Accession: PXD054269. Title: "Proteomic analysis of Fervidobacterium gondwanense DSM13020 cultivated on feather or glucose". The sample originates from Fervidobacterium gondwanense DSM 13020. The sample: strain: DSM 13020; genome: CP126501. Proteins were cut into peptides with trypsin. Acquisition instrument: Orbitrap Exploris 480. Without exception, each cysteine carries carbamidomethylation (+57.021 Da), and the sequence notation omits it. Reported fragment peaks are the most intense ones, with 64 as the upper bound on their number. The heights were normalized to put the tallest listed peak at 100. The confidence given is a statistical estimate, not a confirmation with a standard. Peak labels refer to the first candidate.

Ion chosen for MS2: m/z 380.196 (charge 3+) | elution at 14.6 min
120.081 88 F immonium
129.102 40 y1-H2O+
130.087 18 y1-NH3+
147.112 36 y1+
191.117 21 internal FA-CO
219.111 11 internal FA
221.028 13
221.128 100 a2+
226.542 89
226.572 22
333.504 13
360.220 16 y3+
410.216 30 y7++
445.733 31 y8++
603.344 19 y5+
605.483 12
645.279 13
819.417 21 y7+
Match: TFASEDKNVK
Confidence in the match: 0.99
Molecular formula: C49H79N13O18 | Explained intensity: 73% | Bond coverage: 5 of 9 | Precursor neutral mass: 1137.566 Da | Order not fixed by the main ion series: T1-F2, S4-E5, D6-K7, N8-V9